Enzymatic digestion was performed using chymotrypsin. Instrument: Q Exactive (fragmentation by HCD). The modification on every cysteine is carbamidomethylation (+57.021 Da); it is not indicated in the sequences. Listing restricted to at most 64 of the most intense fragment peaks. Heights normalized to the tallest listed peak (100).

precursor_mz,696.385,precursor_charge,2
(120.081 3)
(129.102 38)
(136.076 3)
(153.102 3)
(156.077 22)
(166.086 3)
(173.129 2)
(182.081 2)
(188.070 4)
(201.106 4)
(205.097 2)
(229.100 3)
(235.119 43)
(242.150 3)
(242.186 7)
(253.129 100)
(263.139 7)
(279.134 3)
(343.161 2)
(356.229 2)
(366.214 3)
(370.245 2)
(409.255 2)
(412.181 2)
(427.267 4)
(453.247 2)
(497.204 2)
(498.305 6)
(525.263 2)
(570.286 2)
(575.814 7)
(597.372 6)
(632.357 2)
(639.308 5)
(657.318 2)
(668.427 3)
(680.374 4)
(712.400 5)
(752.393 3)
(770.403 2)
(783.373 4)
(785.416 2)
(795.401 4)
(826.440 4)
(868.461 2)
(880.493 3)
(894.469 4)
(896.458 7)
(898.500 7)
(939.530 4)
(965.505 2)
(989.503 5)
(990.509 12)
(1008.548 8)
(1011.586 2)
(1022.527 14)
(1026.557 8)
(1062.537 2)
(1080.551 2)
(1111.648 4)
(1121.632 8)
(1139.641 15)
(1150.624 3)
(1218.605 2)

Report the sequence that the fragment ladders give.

The precursor has m/z 696.385 and charge 2+, which gives a neutral mass of 1390.755 Da.

y ions: C-terminus first, starting mass water plus a proton (19.018):
y1 156.077: +137.059 = H
y2 253.129: +97.052 = P
y3 366.214: +113.085 = L/I
y4 453.247: +87.033 = S
y ion 680.374: +227.127 = possibly A + R, or L/I + N, or Q + V (order not shown)
y ion 795.401: +115.027 = D
y ion 894.469: +99.068 = V
y ion 965.505: +71.036 = A
y ion 1022.527: +57.022 = G
y ion 1150.624: +128.097 = K
Mass difference, last y ion to MH+: 241.14 = possibly L/I + Q (order not shown)

b ladder as read from the N-terminus, with a proton (1.007) as the base:
b ion 242.150: +241.143 = possibly L/I + Q (order not shown)
b ion 370.245: +128.095 = K
b ion 427.267: +57.022 = G
b ion 498.305: +71.038 = A
b ion 597.372: +99.067 = V
b ion 712.400: +115.028 = D
b ion 826.440: +114.040 = maybe N, or G + G
b ion 939.530: +113.090 = L/I
b ion 1026.557: +87.027 = S
b ion 1139.641: +113.084 = L/I
Interval from the last b ion to the full peptide (MH+ less H2O): 234.11 = possibly A + Y, or F + S, or H + P (order not shown)

So far the sequence reads [241.143 Da]KGAVD[114.040 Da]LSLPH, with masses in place of the unread parts. Mass does not tell L from I, so L stands for either.

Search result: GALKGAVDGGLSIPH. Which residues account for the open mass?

241.143: GAL, 241.143 by calculation
114.040: GG, 114.043 by calculation
The peptide's calculated mass is 1390.757 Da.

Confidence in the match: 99%
Peak annotations: 156.08 -> y1+ +H; 253.13 -> y2+ +P; 366.21 -> y3+ +I; 453.25 -> y4+ +S; 680.37 -> y7+ +GGL; 795.40 -> y8+ +D; 894.47 -> y9+ +V; 965.51 -> y10+ +A; 1022.53 -> y11+ +G; 1150.62 -> y12+ +K; 575.81 -> y12++; 632.36 -> y13++ +L; 242.15 -> b3+ +GAL; 370.25 -> b4+ +K; 427.27 -> b5+ +G; 498.31 -> b6+ +A; 597.37 -> b7+ +V; 712.40 -> b8+ +D; 826.44 -> b10+ +GG; 939.53 -> b11+ +L; 1026.56 -> b12+ +S; 1139.64 -> b13+ +I; 235.12 -> y2-H2O+; 409.26 -> b5-H2O+; 752.39 -> b9-NH3+; 1008.55 -> b12-H2O+; 1121.63 -> b13-H2O+; 1111.65 -> a13+; 242.19 -> int LK; 343.16 -> int GAVD; 356.23 -> int KGAV